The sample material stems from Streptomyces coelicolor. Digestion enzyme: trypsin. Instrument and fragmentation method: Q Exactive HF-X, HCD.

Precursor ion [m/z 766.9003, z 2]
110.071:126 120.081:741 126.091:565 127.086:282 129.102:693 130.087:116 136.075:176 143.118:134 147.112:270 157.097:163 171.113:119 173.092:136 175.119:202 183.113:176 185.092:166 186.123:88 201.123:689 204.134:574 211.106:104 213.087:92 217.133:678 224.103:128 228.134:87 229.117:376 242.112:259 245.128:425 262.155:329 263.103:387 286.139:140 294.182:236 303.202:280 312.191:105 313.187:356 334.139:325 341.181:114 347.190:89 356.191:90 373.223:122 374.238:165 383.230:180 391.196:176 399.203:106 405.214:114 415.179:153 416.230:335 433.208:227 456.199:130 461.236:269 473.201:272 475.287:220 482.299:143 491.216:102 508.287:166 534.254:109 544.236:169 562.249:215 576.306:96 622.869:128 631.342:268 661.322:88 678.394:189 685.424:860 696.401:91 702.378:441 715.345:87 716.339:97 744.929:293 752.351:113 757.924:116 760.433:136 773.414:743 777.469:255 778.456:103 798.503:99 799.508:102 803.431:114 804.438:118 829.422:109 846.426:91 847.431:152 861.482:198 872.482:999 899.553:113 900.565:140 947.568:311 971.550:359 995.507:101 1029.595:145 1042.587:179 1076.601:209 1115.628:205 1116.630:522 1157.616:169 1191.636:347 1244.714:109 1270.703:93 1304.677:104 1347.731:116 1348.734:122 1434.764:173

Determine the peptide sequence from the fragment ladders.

For the precursor at m/z 766.9003 in charge state 2+, the neutral mass is 1531.786 Da.

Reading from the C-terminal end, the y series starts at water plus a proton (19.018):
y1 147.112: +128.094 = K
y3 347.190: +200.078 = a gap that fits A + E (order open)
y4 461.236: +114.046 = N
y ion 631.342: +170.106 = a gap that fits A + V, or G + L/I (order open)
y ion 702.378: +71.036 = A
y ion 773.414: +71.036 = A
y ion 872.482: +99.068 = V
y ion 971.550: +99.068 = V
y ion 1042.587: +71.037 = A
y ion 1157.616: +115.029 = D
y ion 1304.677: +147.061 = F
The gap from the last y ion to the whole peptide (MH+) is 228.12, which corresponds to a gap that fits D + L/I, or E + V (order open)

Series: b; read from: N-terminus; start: a proton (1.007):
b2 229.117: +228.110 = a gap that fits D + L/I, or E + V, or M + P (order open)
b4 491.216: +262.099 = a gap that fits D + F, or M + M (order open)
b5 562.249: +71.033 = A
b6 661.322: +99.073 = V

Putting the steps together: [gap 228.110]FDAVVAA[gap 170.106]N[gap 200.078]K. This is not a full sequence.

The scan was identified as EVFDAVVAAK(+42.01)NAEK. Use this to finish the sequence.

228.110 Da is EV, whose residues add up to 228.111.
170.106 Da is K(+42.01), whose residues add up to 170.106.
200.078 Da is AE, whose residues add up to 200.080.
The whole peptide comes to 1531.788 Da, against 1531.786 measured.

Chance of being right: 0.99
Marked peaks:
ion	m/z
Imm-F	120.081
Imm-K(ac)-NH3	126.091
y1-H2O	129.102
y1-NH3	130.087
Imm-K(ac)	143.118
y1	147.112
a2	201.123
b2-H2O	211.106
b2	229.117
internal DAV	286.139
internal AAK(+42.01)	313.187
internal FDA	334.139
y3	347.190
internal AK(+42.01)N	356.191
internal VFDA	433.208
y4	461.236
b4-H2O	473.201
b4	491.216
a5	534.254
b5-H2O	544.236
b5	562.249
y5	631.342
b6	661.322
y6	702.378
y7	773.414
y8	872.482
y9	971.550
y10	1042.587
y11	1157.616
y12	1304.677